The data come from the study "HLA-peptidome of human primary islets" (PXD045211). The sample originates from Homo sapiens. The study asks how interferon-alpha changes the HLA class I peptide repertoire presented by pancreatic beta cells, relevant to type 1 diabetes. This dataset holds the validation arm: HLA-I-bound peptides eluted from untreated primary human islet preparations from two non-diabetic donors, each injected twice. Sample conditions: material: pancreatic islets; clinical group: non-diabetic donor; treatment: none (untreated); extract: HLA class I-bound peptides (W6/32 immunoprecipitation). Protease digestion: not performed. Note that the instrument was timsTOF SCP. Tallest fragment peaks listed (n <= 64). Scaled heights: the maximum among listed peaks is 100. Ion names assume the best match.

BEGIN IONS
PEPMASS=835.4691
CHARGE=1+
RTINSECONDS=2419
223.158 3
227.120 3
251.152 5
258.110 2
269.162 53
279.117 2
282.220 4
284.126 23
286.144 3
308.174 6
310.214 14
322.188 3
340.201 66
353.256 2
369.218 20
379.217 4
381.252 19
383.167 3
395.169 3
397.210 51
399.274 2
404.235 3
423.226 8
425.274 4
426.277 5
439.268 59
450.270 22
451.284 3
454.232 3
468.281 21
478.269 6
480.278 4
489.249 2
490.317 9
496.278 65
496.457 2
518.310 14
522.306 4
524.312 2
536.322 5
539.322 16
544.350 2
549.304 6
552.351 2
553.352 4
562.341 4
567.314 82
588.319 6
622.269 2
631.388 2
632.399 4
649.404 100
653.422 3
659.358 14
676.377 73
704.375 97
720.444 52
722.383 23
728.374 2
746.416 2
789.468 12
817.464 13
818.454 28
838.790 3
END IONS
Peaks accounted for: y2 at 269.162, y3 at 340.201, y4 at 439.268, y5 at 552.351, y6 at 649.404, y7 at 720.444, b3 at 284.126, b4 at 397.210, b5 at 496.278, b6 at 567.314, b7 at 704.375, y2-H2O at 251.152, y3-H2O at 322.188, b5-H2O at 478.269, b6-H2O at 549.304, a4 at 369.218, a5 at 468.281, a6 at 539.322, a7 at 676.377, precursor-H2O at 817.464, internal VAH at 308.174, internal PIV at 310.214, internal APIV at 381.252, internal PIVAH at 518.310
Likeliest peptide: DAPIVAHL, probability 0.99
Calculated mass: 834.4600 Da
Mass error: +2.2 ppm
Explained intensity: 80%
Bonds covered: 7 of 7
From protein: Carnitine O-palmitoyltransferase 1, liver isoform (CPT1A, P50416)
Taxon: Homo sapiens
Neutral mass: 834.462 Da